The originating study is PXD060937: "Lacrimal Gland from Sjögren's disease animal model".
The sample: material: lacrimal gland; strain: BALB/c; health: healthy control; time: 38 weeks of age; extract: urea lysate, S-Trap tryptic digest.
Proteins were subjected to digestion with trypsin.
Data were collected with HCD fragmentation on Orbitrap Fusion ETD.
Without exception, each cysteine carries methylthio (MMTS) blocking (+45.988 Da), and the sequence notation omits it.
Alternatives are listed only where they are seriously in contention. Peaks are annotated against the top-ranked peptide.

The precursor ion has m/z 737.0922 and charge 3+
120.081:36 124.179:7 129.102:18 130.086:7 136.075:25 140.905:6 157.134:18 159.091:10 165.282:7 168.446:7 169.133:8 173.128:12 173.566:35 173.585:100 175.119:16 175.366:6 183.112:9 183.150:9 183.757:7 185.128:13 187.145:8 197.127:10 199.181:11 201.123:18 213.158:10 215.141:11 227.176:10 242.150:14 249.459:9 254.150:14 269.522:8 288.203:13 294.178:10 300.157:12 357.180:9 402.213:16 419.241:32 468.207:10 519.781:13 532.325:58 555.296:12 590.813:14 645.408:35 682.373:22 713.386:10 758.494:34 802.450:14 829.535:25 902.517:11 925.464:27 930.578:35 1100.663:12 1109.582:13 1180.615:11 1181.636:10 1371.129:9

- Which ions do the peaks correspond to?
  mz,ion
175.119,y1
419.241,y3
532.325,y4
645.408,y5
758.494,y6
829.535,y7
930.578,y8
185.128,b2
242.150,b3
357.180,b4
925.464,b10
1109.582,b12
1180.615,b13
402.213,y3-17
157.134,a2
173.128,internal-VT-28
183.112,internal-VT-18
187.145,internal-TL-28
197.127,internal-TL-18
199.181,internal-LL-28
201.123,internal-VT
215.141,internal-TL
227.176,internal-LL
300.157,internal-LAD
120.081,immonium F

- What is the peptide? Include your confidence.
  LAGDAPTLADLAAVTALLLPFR (99%)